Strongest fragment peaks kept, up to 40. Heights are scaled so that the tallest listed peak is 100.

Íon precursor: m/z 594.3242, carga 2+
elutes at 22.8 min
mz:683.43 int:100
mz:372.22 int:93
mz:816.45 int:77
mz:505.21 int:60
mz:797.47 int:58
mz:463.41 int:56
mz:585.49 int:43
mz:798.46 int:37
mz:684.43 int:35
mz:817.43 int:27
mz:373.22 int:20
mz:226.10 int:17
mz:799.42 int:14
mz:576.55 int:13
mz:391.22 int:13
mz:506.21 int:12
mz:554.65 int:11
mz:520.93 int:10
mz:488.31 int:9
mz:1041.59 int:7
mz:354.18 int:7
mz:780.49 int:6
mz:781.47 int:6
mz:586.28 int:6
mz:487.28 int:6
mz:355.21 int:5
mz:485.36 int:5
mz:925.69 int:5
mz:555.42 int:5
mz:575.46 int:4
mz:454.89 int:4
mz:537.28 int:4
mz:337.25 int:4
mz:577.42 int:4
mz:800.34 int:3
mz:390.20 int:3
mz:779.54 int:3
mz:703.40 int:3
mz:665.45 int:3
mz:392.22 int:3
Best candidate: FDKNPTIPQK [99%]
Modifications: none; Molecular formula: C54H86N14O16; Theoretical neutral mass: 1186.6346 Da; Error: -0.7 ppm; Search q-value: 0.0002; Source protein: Uncharacterized protein (JK351_19775, A0A8T5CJA7); Organism: Haloferax volcanii
What each peak is: {"354.18": "y3-18", "372.22": "y3", "390.20": "y7-18(2+)", "391.22": "b3", "392.22": "b3 13C", "463.41": "y8(2+)", "485.36": "y4", "487.28": "b4-18", "488.31": "b4-17", "505.21": "b4", "506.21": "b4 13C", "520.93": "y9(2+)", "585.49": "p-18(2+)", "665.45": "y6-18", "683.43": "y6", "684.43": "y6 13C", "703.40": "b6", "779.54": "y7-18", "780.49": "y7-17", "797.47": "y7", "798.46": "y7 13C", "816.45": "b7", "817.43": "b7 13C", "925.69": "y8", "1041.59": "b9"}

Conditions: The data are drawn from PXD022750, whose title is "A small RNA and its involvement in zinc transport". The sample is from Haloferax volcanii. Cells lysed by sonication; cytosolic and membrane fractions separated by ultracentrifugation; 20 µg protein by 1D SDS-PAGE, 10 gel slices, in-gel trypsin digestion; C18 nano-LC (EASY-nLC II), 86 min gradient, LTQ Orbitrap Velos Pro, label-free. Sample details: strain: H66; genotype: wild type; material: cells; extract: cytosolic fraction; medium: Hv-Ca medium with uracil; time: exponential phase (OD650 0.6-0.74). The digesting enzyme was trypsin. Setup: LTQ Orbitrap Velos, CID. Low-resolution MS/MS; allow 0.5 m/z on fragment masses.